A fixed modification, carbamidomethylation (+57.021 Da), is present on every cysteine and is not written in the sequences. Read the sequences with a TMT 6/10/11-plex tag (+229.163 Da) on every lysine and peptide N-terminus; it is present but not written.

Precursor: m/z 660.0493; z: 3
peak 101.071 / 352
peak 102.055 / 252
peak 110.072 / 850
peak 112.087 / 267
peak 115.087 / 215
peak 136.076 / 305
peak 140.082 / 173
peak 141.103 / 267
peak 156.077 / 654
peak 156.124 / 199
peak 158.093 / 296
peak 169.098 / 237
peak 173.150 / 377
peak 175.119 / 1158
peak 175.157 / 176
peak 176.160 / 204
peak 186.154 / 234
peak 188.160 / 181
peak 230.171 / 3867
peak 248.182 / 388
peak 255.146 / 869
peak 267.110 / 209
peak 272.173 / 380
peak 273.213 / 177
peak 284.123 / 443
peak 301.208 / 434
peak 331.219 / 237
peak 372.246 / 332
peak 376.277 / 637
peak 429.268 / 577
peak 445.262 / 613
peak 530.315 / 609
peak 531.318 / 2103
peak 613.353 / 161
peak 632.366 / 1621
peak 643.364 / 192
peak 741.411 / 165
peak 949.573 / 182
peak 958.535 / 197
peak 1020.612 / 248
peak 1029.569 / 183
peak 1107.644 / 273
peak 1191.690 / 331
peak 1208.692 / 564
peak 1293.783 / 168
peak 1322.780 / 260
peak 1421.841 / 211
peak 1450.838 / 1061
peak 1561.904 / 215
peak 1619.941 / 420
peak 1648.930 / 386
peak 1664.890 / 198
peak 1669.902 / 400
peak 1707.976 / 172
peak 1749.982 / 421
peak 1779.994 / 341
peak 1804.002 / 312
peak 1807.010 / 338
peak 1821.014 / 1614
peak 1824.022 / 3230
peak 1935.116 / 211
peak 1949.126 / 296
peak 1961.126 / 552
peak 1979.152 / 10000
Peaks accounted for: [(175.119, "y(1)+ +R"), (272.173, "y(2)+ +P"), (958.535, "y(9)+"), (1029.569, "y(10)+ +A"), (331.219, "b(1)+ +T"), (949.573, "b(5)+"), (1020.612, "b(6)+ +A"), (1107.644, "b(7)+ +S"), (1208.692, "b(8)+ +T"), (1619.941, "b(12)+"), (158.093, "y(1)-NH3+"), (255.146, "y(2)-NH3+"), (101.071, "imm. Q"), (112.087, "imm. R-NH3"), (230.171, "intact tag")]
First choice: TSSSKASTLQLGSPR - probable, 90%
Formula: C78[13C]8H150N22[15N]2O28
Calculated mass: 1977.1260 Da
Error: +0.0 ppm
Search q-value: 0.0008
Source protein: FAST kinase domain-containing protein 5, mitochondrial (FASTKD5, Q7L8L6)
Location: 83-97
Protein's organism: Homo sapiens
Measured neutral mass: 1977.126 Da
Order taken from the database: S2-K5, L9-G12

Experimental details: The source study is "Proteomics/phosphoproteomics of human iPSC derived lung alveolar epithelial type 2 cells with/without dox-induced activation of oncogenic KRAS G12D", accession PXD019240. Material from Homo sapiens was analysed. Conditions of this sample: strain: iPSC line with NKX2-1 GFP and SFTPC tdTomato reporters; material: iPSC-derived alveolar epithelial type 2 cells; genotype: doxycycline-inducible KRAS G12D in AAVS1; extract: whole proteome; tmt mix: doxycycline vs vehicle. Proteins were cut into peptides with trypsin. The instrument used was Q Exactive HF-X. These are deconvoluted peaks, so an ion of higher charge, the precursor included, can appear at its 1+ m/z.